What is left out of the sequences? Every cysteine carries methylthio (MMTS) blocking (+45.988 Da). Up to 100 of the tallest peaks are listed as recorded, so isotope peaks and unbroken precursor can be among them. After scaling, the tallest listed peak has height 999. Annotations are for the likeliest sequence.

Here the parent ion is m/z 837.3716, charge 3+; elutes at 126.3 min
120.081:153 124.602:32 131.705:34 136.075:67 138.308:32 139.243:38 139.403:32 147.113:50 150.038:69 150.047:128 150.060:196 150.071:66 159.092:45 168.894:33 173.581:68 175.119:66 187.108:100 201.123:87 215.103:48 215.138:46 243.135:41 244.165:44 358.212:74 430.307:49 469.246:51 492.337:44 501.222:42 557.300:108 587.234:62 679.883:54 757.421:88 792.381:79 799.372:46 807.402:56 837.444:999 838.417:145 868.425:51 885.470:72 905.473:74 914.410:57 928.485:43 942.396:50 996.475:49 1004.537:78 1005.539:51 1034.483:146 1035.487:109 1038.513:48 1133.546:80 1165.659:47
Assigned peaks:
y_1 +K 147.113
y_2 +P 244.165
y_3 +N 358.212
y_5 +AQ 557.300
y_7 +SL 757.421
y_8 +Q 885.470
y_9 +C 1034.483
y_10 +V 1133.546
b_2 +DV 215.103
b_5 +ENE 587.234
b_7 +VL 799.372
b_8 +D 914.410
y_4-17 469.246
a_2 187.108
y_9 M+1 1035.487
Interpretation: DVENEVLDVCSQVCQSLAQNPK [high]
PTMs: only the fixed ones
Formula: C101H168N28O38S4
Error: -1.1 ppm
From protein: Predicted gene 12888 (Gm12888, Q3UW77)
Location: 78-99
Organism: Mus musculus
Neutral mass: 2509.093 Da

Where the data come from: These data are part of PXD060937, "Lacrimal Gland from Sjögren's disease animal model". The sample was prepared from Mus musculus. Sample conditions: material: lacrimal gland; strain: NOR/LtJ (NOD-derived); health: Sjögren's disease model (dry eye); time: 38 weeks of age; extract: urea lysate, S-Trap tryptic digest. The digesting enzyme was trypsin. Spectra were acquired by HCD fragmentation; the instrument was Orbitrap Fusion ETD.